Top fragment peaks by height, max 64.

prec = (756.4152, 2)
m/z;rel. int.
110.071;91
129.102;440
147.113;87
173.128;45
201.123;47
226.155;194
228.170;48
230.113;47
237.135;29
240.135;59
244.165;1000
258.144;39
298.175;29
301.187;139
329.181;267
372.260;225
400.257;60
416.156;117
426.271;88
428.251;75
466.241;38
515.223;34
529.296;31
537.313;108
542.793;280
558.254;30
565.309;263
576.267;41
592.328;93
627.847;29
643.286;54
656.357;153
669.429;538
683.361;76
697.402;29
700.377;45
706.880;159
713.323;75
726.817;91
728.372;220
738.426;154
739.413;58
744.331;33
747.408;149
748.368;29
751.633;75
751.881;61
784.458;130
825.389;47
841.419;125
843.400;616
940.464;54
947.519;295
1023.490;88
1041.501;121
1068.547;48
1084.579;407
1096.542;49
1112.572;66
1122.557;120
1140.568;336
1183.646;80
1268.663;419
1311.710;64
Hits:
  VTGAVHYDPTVKPK | firm, 99%
PTMs: none | Chemical formula: C69H110N18O20 | Error: +1.0 ppm | Explained intensity: 88% | Cleavages seen: 12 of 13 | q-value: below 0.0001 | Stretches of unproven order: P9-T10
Labelled peaks:
110.071: imm H
129.102: y_1-H2O
147.113: y_1
173.128: a_2
201.123: b_2
226.155: y_2-H2O
228.170: internal VK
230.113: internal TGA
237.135: internal VH
240.135: b_3-H2O
244.165: y_2
258.144: b_3
298.175: internal PTV
301.187: a_4
329.181: b_4
372.260: y_3
400.257: a_5
416.156: internal HYD
426.271: internal PTVK
428.251: b_5
515.223: internal VHYD
537.313: a_6
542.793: y_9^2+
565.309: b_6
592.328: y_10^2+
627.847: y_11^2+
656.357: y_12^2+
669.429: y_6
683.361: b_13^2+
700.377: a_7
706.880: y_13^2+
728.372: b_7
747.408: parent-H2O^2+
784.458: y_7
825.389: b_8-H2O
843.400: b_8
947.519: y_8
1023.490: b_10-H2O
1041.501: b_10
1084.579: y_9
1112.572: a_11
1122.557: b_11-H2O
1140.568: b_11
1183.646: y_10
1268.663: b_12
1311.710: y_12

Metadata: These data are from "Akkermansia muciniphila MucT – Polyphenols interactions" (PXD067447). The analysed material came from Akkermansia muciniphila ATCC BAA-835. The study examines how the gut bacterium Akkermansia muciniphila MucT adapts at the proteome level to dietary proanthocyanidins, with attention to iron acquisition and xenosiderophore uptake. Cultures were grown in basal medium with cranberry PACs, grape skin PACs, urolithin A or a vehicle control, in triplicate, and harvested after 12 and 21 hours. Conditions of this sample: strain: MucT (ATCC BAA-835); material: cells; medium: basal medium; treatment: vehicle control; time: 21 h. Protein cleavage by trypsin. Instrument used: Orbitrap Exploris 480. Fragmentation used: HCD.